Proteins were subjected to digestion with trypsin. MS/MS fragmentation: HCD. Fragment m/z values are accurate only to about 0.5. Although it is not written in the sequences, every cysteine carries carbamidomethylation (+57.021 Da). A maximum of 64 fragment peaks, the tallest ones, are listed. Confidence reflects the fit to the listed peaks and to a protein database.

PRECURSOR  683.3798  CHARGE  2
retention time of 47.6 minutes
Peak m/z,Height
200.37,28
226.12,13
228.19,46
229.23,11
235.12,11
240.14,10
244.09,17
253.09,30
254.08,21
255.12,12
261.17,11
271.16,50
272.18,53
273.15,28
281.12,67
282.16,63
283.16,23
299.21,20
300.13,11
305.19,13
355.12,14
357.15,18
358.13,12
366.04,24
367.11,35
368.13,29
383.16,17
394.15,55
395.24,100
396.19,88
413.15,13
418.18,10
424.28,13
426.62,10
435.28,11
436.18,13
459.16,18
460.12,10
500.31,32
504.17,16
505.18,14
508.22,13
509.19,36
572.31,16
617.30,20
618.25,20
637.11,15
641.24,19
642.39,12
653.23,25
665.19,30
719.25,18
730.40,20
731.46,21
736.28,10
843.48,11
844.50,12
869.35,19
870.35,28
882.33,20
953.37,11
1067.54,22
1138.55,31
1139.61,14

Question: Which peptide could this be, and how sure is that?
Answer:
1. NLANAYFIAQIK, secure

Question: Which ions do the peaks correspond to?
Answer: 459.16 y4+ | 572.31 y5+ +I | 719.25 y6+ +F | 882.33 y7+ +Y | 953.37 y8+ +A | 1067.54 y9+ +N | 1138.55 y10+ +A | 228.19 b2+ +NL | 299.21 b3+ +A | 413.15 b4+ +N | 281.12 b3-H2O+ | 395.24 b4-H2O+ | 271.16 a3+ | 1139.61 y10+ iso1

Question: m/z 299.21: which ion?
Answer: The ion b3+ gives the peak at m/z 299.21; it corresponds to the first 3 residues (NLA), charge 1+.

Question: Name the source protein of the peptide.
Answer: SPbeta prophage-derived uncharacterized protein YorB (yorB, O31911), residues 30 to 41.

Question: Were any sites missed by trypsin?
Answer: Zero missed sites.

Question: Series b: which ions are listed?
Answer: b2, b3 and b4.